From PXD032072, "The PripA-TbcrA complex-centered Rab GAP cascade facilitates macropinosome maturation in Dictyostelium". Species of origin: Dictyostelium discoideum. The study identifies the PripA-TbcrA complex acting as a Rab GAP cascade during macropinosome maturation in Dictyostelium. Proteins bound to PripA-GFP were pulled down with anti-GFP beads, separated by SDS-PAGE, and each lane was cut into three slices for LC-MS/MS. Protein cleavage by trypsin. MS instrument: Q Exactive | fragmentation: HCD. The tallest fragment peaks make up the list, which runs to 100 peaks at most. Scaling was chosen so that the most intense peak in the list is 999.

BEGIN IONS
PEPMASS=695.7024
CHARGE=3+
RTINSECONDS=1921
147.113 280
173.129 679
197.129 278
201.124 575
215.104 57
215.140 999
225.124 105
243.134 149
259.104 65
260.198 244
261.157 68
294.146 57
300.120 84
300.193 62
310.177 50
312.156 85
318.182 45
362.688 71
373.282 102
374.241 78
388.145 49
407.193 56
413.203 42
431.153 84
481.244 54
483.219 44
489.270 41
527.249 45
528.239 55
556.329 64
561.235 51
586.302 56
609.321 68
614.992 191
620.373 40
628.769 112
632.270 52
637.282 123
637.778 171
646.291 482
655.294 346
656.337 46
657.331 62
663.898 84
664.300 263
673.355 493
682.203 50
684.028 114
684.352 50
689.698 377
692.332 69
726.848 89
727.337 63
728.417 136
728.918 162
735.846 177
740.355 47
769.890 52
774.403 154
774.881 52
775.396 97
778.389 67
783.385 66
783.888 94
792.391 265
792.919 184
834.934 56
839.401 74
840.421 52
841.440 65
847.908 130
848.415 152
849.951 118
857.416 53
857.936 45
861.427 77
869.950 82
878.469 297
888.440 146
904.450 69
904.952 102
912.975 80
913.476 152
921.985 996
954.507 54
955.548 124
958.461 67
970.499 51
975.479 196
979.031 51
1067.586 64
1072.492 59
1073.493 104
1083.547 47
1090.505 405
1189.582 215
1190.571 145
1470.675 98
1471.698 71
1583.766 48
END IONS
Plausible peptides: no peptide assigned